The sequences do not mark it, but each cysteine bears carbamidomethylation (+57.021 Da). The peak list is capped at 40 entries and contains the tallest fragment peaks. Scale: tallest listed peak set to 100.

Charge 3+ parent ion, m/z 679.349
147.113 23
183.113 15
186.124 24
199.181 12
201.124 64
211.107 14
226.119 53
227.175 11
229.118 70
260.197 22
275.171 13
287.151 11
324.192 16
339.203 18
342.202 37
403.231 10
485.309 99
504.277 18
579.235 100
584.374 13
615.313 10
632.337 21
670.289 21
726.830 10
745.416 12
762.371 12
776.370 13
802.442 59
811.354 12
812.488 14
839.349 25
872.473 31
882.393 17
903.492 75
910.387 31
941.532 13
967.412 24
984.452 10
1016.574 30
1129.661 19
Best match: FRCDPYAGKEDIVPQLK
Probability correct: 0.99
Theoretical neutral mass: 2035.0197 Da | Explained intensity: 42% | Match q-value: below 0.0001 | Protein: Myoferlin (Myof, Q69ZN7) | Species: Mus musculus
What each peak is: b4 579.24, y4 485.31, b7 910.39, b6 839.35, b8 967.41, y1 147.11, y2 260.20, b11^2 670.29, internal PQL 339.20, a7 882.39, y7 812.49, y8 941.53, y5 584.37, b13^2 776.37, a6 811.35, b2-NH3 287.15, b12^2 726.83

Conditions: The sample was prepared from Mus musculus. Experimental condition: strain: GAN-KP gastric cancer cells; material: extracellular vesicles from conditioned medium. The protein sample was treated with trypsin for digestion. Instrument of acquisition: Q Exactive.